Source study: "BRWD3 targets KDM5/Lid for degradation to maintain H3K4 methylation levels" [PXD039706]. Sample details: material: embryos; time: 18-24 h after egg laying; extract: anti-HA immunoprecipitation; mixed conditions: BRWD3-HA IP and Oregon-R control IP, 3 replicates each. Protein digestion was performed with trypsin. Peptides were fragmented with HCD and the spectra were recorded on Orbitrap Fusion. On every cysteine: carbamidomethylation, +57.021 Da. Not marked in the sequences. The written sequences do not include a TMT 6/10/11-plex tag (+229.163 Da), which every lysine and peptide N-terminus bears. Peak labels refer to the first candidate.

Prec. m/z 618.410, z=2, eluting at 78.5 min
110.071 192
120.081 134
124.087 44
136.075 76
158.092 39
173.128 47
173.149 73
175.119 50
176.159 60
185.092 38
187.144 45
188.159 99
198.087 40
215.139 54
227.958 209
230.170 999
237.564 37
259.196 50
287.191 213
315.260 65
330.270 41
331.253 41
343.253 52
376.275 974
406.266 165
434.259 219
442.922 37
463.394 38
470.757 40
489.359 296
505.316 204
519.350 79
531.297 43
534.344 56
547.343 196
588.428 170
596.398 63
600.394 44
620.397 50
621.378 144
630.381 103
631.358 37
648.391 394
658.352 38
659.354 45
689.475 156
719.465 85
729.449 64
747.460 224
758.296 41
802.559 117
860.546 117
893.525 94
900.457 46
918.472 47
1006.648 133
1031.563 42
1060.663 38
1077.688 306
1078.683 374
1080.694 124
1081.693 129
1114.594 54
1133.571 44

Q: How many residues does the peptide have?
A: Peptide length = 7 residues.

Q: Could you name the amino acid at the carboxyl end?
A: Lysine [K].

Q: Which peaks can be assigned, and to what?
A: y(1) (376.275), y(2) (489.359), y(3) (588.428), y(4) (689.475), y(5) (802.559), b(1) (287.191), b(2) (434.259), b(3) (547.343), b(4) (648.391), b(5) (747.460), b(6) (860.546), b(4)-H2O (630.381), b(5)-H2O (729.449), a(1) (259.196), a(2) (406.266), a(3) (519.350), a(4) (620.397), a(5) (719.465), internal-LT-CO (187.144), internal-LT (215.139), immonium F (120.081), intact tag (230.170)

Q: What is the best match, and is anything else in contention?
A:
1. GFLTVLK - 99%

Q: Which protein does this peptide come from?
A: ADP-ribosylation factor-like protein 2 (Arl2, Q06849), residues 2 to 8.

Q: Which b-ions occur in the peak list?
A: b1, b2, b3, b4, b5 and b6.

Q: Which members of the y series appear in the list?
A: y1, y2, y3, y4 and y5.

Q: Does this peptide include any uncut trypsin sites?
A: Zero.